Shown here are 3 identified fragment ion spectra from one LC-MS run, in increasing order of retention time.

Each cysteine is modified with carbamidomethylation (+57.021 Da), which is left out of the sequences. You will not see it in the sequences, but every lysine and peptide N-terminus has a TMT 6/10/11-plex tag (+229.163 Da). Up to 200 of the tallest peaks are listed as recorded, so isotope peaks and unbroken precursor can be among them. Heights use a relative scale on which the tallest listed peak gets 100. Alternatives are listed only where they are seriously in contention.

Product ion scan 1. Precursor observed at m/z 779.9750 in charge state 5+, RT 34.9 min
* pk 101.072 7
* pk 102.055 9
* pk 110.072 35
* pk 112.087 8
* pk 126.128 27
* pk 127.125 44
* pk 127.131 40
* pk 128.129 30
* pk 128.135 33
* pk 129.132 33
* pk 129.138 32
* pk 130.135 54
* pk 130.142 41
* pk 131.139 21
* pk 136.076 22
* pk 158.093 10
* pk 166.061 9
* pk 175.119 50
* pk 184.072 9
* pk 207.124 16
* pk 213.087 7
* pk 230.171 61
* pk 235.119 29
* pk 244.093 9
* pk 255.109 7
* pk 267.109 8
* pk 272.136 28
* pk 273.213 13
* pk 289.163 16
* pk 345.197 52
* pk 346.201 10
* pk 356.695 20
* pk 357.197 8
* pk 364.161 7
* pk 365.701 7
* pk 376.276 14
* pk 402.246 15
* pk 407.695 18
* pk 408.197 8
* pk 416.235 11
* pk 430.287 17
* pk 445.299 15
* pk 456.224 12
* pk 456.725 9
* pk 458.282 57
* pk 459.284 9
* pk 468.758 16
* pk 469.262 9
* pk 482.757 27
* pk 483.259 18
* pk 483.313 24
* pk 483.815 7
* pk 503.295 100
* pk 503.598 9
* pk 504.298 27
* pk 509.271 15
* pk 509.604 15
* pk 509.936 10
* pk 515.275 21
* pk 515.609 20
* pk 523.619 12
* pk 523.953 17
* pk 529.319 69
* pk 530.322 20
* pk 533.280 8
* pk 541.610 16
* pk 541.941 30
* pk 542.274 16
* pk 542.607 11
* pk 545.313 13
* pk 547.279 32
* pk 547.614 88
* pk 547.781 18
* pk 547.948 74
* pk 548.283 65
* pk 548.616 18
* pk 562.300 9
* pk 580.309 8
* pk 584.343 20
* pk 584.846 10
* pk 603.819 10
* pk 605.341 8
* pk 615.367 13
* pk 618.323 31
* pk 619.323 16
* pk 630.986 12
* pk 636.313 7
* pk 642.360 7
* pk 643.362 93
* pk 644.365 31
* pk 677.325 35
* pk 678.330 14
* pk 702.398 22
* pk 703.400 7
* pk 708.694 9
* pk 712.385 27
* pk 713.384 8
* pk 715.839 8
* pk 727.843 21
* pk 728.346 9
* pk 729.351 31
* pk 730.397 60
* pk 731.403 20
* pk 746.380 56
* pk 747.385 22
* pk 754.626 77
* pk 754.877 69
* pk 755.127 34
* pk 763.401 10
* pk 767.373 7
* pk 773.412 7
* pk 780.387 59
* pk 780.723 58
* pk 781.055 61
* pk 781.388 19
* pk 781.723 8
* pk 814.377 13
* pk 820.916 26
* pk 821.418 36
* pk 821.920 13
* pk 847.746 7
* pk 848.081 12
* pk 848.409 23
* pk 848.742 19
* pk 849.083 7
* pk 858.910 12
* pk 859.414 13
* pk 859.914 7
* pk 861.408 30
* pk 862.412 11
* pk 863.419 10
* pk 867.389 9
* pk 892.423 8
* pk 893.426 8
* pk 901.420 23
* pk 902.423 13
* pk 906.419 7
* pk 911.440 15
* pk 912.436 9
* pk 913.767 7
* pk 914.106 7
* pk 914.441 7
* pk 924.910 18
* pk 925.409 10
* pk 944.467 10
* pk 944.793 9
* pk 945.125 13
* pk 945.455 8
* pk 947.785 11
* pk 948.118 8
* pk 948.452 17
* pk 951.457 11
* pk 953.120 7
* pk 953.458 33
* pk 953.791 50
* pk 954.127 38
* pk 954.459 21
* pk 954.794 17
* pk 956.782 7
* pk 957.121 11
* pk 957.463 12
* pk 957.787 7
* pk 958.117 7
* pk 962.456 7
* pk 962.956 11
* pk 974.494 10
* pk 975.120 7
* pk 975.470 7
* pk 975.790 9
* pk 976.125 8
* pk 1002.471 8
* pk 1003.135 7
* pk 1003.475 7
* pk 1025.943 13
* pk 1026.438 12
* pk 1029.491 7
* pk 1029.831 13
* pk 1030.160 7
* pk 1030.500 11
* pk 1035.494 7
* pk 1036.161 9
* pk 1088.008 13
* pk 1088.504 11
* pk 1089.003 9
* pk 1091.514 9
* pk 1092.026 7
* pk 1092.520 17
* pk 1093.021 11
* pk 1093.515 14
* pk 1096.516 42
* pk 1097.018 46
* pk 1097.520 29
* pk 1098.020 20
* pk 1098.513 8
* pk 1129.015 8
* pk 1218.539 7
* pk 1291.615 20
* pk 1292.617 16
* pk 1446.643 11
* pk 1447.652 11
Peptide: DIANSPHELYRN[+0.9840]NYATM[+15.9949]RPDSTEIDQDTINR - probable / DIANSPHELYRNN[+0.9840]YATM[+15.9949]RPDSTEIDQDTINR - unlikely
Matched peaks under the best match: 101.072 imm. Q, 102.055 imm. E, 110.072 imm. H, 112.087 imm. R-NH3, 126.128 tag reporter, 127.125 tag reporter, 127.131 tag reporter, 128.129 tag reporter, 128.135 tag reporter, 129.132 tag reporter, 129.138 tag reporter, 130.135 tag reporter, 130.142 tag reporter, 131.139 tag reporter, 136.076 imm. Y, 158.093 y1-NH3, 175.119 y1, 207.124 internal-PH-CO, 213.087 internal-PD, 230.171 whole tag, 235.119 internal-PH, 244.093 internal-DQ, 267.109 internal-HE, 272.136 y2-NH3, 289.163 y2, 345.197 b1, 346.201 b1 13C, 364.161 internal-PHE, 402.246 y3, 430.287 a2, 456.224 internal-RPDS, 458.282 b2, 459.284 b2 13C, 482.757 b7^2, 483.259 b7^2 13C, 503.295 y4, 504.298 y4 13C, 509.271 b11^3, 509.604 b11^3 13C, 509.936 b11^3 13C2, 529.319 b3, 530.322 b3 13C, 547.279 b8^2, 547.614 b12^3, 547.781 b8^2 13C, 547.948 b12^3 13C, 548.283 internal-LYRN[+0.9840], 562.300 internal-ELYR, 603.819 b9^2, 615.367 a4, 618.323 y5, 619.323 y5 13C, 643.362 b4, 644.365 b4 13C, 702.398 a5, 703.400 a5 13C, 712.385 b5-H2O, 713.384 b5-H2O 13C, 729.351 y6-NH3, 730.397 b5, 731.403 b5 13C, 746.380 y6, 747.385 y6 13C, 763.401 b11^2, 820.916 b12^2, 821.418 b12^2 13C, 821.920 b12^2 13C2, 861.408 y7, 862.412 y7 13C, 863.419 y7 13C2, 974.494 y8, 1291.615 y11, 1292.617 y11 13C

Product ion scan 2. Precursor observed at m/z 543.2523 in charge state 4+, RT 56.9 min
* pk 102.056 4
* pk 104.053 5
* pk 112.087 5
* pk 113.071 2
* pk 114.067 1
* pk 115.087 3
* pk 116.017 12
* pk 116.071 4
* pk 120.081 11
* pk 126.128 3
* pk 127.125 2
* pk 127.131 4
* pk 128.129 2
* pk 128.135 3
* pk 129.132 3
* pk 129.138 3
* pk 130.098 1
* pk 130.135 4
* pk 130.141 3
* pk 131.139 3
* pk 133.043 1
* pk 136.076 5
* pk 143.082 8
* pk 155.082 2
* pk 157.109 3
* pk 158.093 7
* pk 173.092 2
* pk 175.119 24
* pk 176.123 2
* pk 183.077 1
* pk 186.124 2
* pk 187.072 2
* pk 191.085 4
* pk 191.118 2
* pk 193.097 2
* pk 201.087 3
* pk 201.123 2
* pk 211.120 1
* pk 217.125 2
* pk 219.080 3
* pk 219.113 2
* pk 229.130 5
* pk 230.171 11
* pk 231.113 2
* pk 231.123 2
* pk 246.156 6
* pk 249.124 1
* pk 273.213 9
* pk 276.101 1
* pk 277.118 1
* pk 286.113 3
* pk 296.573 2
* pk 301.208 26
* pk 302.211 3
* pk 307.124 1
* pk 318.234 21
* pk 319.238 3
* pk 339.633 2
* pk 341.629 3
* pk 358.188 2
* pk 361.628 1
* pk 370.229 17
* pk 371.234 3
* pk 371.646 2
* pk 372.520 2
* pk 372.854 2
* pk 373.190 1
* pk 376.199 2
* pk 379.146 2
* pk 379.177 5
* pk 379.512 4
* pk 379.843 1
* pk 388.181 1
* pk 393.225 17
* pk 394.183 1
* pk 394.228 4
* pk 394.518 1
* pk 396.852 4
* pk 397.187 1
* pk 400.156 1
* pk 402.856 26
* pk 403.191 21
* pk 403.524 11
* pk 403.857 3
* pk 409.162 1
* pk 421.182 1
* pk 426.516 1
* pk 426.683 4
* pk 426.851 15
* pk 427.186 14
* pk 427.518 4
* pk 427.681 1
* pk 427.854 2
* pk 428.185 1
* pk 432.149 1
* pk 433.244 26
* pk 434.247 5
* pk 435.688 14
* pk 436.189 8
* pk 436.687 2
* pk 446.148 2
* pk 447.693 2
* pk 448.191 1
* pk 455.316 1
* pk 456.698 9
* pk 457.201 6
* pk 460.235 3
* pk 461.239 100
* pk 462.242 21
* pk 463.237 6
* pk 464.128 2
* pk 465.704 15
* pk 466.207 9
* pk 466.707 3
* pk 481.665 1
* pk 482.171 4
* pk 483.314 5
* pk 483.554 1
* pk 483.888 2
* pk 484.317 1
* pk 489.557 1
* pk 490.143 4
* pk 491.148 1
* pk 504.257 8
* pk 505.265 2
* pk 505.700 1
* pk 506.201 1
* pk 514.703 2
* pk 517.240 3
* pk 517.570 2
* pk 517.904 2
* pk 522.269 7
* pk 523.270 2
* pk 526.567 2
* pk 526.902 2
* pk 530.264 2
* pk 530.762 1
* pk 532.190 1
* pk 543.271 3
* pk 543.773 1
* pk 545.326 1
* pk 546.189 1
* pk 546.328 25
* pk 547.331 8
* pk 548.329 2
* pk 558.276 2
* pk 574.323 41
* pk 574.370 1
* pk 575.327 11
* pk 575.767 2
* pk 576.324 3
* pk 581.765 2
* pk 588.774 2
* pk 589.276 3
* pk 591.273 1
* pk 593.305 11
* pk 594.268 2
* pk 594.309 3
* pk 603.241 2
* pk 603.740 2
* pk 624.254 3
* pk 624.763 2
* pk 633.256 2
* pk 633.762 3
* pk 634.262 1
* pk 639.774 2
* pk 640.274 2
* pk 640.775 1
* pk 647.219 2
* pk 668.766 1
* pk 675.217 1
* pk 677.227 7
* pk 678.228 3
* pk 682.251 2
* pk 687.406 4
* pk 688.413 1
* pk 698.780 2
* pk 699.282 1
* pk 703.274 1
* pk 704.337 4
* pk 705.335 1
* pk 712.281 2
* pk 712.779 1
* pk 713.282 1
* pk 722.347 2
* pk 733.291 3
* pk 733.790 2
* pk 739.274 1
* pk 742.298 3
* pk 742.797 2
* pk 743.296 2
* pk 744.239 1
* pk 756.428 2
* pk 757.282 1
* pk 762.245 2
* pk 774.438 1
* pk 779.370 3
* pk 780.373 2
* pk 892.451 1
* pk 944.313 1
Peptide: ACLISMGYDLGEAEFAR with a calcium ion in place of two protons (+37.947 Da); the site is not settled - probable
Matched peaks: 102.056 imm. E, 104.053 imm. M, 112.087 imm. R-NH3, 120.081 imm. F, 126.128 tag reporter, 127.125 tag reporter, 127.131 tag reporter, 128.129 tag reporter, 128.135 tag reporter, 129.132 tag reporter, 129.138 tag reporter, 130.135 tag reporter, 130.141 tag reporter, 131.139 tag reporter, 133.043 imm. C(cam), 136.076 imm. Y, 157.109 y1-H2O, 158.093 y1-NH3, 173.092 internal-EA-CO, 175.119 y1, 176.123 y1 13C, 183.077 internal-EA-H2O, 187.072 internal-GE, 191.085 internal-SM-CO, 191.118 internal-FA-CO, 201.087 internal-EA, 201.123 internal-IS, 219.080 internal-SM, 219.113 internal-FA, 229.130 y2-NH3, 230.171 whole tag, 246.156 y2, 249.124 internal-EF-CO, 273.213 a1, 276.101 internal-SMG, 277.118 internal-EF, 301.208 b1, 302.211 b1 13C, 376.199 y3-NH3, 393.225 y3, 394.228 y3 13C, 433.244 a2, 434.247 a2 13C, 461.239 b2, 462.242 b2 13C, 504.257 y4-H2O, 505.265 y4-H2O 13C, 514.703 y9-NH3^2, 522.269 y4, 523.270 y4 13C, 546.328 a3, 547.331 a3 13C, 574.323 b3, 575.327 b3 13C, 593.305 y5, 594.309 y5 13C, 624.254 y11-H2O^2, 633.256 y11^2, 633.762 y11^2 13C, 634.262 y11^2 13C2, 687.406 b4, 688.413 b4 13C, 698.780 y12^2, 699.282 y12^2 13C, 704.337 y6-H2O, 705.335 y6-H2O 13C, 722.347 y6, 733.291 y13-H2O^2, 733.790 y13-H2O^2 13C, 742.298 y13^2, 742.797 y13^2 13C, 743.296 y13^2 13C2, 756.428 b5-H2O, 774.438 b5, 779.370 y7, 780.373 y7 13C, 892.451 y8

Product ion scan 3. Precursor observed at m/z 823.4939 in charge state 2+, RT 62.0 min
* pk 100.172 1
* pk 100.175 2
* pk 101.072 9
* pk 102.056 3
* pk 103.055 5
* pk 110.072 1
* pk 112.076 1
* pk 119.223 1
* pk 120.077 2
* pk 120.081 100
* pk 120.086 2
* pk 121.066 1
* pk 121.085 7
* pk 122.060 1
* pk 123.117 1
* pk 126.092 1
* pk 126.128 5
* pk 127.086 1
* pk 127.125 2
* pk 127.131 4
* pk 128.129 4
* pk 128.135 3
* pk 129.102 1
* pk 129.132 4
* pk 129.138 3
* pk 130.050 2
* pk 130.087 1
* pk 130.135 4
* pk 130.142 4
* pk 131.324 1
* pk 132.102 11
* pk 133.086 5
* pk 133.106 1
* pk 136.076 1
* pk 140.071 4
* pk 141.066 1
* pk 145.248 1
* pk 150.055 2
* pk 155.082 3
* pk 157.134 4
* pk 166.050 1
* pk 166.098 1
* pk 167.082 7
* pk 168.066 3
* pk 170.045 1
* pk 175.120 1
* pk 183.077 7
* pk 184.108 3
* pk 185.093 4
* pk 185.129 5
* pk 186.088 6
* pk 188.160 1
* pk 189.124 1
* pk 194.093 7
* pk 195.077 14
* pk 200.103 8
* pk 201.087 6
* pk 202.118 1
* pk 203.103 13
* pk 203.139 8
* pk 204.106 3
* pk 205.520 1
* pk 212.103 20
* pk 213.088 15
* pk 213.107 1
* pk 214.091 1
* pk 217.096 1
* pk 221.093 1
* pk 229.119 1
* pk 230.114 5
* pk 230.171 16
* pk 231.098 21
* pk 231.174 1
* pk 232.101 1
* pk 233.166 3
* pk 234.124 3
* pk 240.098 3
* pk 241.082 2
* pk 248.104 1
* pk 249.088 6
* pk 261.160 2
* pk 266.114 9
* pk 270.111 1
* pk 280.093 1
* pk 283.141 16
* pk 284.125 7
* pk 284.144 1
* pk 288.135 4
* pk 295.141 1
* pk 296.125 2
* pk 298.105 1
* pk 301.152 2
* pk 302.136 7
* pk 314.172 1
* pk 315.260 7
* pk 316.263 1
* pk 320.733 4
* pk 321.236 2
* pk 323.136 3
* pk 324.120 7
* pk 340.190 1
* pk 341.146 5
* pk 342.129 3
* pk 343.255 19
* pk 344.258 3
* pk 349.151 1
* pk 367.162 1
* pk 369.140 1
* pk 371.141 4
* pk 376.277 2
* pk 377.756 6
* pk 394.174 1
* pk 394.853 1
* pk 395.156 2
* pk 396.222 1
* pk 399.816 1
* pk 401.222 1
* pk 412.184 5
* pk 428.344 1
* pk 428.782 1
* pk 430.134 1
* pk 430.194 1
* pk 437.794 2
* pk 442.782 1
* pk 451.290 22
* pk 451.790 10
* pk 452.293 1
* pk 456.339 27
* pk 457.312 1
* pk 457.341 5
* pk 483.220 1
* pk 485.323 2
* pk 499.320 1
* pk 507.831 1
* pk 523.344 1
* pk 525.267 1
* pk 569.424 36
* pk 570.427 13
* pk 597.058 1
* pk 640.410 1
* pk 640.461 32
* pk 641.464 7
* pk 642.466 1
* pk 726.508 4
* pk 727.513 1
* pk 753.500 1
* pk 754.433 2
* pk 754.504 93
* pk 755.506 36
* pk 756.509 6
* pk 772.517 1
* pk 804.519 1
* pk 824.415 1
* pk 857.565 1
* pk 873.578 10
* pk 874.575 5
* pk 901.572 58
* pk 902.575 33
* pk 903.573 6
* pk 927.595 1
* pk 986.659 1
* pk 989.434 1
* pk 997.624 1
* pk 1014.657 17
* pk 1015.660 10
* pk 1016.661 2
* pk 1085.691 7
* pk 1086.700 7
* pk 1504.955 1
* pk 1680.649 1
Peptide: ILLANFLAQTEAL - confident
Matched peaks: 101.072 imm. Q, 102.056 imm. E, 120.081 imm. F, 121.085 imm. F 13C, 126.128 tag reporter, 127.125 tag reporter, 127.131 tag reporter, 128.129 tag reporter, 128.135 tag reporter, 129.132 tag reporter, 129.138 tag reporter, 130.135 tag reporter, 130.142 tag reporter, 132.102 y1, 133.106 y1 13C, 183.077 internal-EA-H2O, 185.129 y2-H2O, 186.088 internal-AN, 200.103 internal-AQ, 201.087 internal-EA, 202.118 internal-QT-CO, 203.103 internal-TE-CO, 203.139 y2, 204.106 internal-TE-CO 13C, 212.103 internal-QT-H2O, 213.088 internal-TE-H2O, 213.107 internal-QT-H2O 13C, 214.091 internal-TE-H2O 13C, 230.114 internal-QT, 230.171 whole tag, 231.098 internal-TE, 231.174 whole tag 13C, 232.101 internal-TE 13C, 233.166 internal-FL-CO, 261.160 internal-FL, 283.141 internal-AQT-H2O, 284.125 internal-TEA-H2O, 284.144 internal-AQT-H2O 13C, 301.152 internal-AQT, 302.136 internal-TEA, 314.172 y3-H2O, 315.260 a1, 316.263 a1 13C, 343.255 b1, 344.258 b1 13C, 428.344 a2, 430.194 internal-AQTE, 456.339 b2, 457.341 b2 13C, 569.424 b3, 570.427 b3 13C, 640.461 b4, 641.464 b4 13C, 642.466 b4 13C2, 726.508 a5, 727.513 a5 13C, 754.504 b5, 755.506 b5 13C, 756.509 b5 13C2, 873.578 a6, 874.575 a6 13C, 901.572 b6, 902.575 b6 13C, 903.573 b6 13C2, 986.659 a7, 997.624 b7-NH3, 1014.657 b7, 1015.660 b7 13C, 1016.661 b7 13C2, 1085.691 b8, 1086.700 b8 13C

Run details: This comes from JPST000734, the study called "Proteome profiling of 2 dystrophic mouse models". The sample originates from Mus musculus. Experimental condition: strain: C57BL/6 background; material: tibialis anterior muscle; health: mixed: healthy and Duchenne muscular dystrophy models; time: 80 weeks of age; multiplexed genotypes: wild type, mdx, mdx52 (3 mice each); fraction: IEF fraction 27. Peptides were produced with trypsin as the protease. Fragmentation was carried out by HCD, with Q Exactive as the instrument.